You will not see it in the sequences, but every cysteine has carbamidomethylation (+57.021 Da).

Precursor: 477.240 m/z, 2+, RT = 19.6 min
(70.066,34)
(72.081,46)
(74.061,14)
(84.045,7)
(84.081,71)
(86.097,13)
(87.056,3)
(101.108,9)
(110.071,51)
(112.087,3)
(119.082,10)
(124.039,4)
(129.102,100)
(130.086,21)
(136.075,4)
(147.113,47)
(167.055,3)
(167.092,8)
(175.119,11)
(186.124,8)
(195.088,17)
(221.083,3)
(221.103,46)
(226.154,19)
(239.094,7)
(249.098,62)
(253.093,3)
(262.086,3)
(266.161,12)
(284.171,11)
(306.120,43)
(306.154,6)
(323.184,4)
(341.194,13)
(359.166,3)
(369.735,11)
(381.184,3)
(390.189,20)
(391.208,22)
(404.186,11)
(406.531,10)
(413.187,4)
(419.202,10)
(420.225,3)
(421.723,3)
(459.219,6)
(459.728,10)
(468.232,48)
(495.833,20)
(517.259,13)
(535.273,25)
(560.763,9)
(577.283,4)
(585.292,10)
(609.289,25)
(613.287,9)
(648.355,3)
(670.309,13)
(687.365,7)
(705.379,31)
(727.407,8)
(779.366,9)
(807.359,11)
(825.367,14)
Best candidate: (-17.03)-QHGLGHGHK (near certain)
Modified residues: cyclisation to pyroglutamate on the N-terminus
Elemental formula: C41H60N16O11
Monoisotopic mass: 952.4627 Da
Share of listed intensity explained: 68%
Bonds covered: 7 of 8
From protein: Kininogen-1 (KNG1, P01042)
Organism: Homo sapiens
Order not fixed by the main ion series: G5-H6
Assignments: 84.05 [a1]; 84.08 [Imm-K-NH3]; 86.10 [Imm-L/I]; 101.11 [Imm-K]; 110.07 [Imm-H]; 129.10 [y1-H2O]; 130.09 [y1-NH3]; 147.11 [y1]; 167.09 [internal HG-CO]; 195.09 [internal HG]; 221.10 [a2]; 249.10 [b2]; 266.16 [y2-H2O]; 284.17 [y2]; 306.12 [b3]; 323.18 [y3-H2O]; 341.19 [y3]; 391.21 [a4]; 404.19 [b8++]; 419.20 [b4]; 421.72 [y8++]; 468.23 [precursor-H2O++]; 535.27 [y5]; 585.29 [a6]; 613.29 [b6]; 648.36 [y6]; 670.31 [b7]; 705.38 [y7]; 779.37 [a8]; 807.36 [b8]

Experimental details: The sample was obtained from Homo sapiens. Sample details: material: serum antibodies; clinical group: pemphigus; extract: desmoglein affinity-purified (bound) fraction; method: LC-MS/MS, Q Exactive Plus. Frag. method: HCD.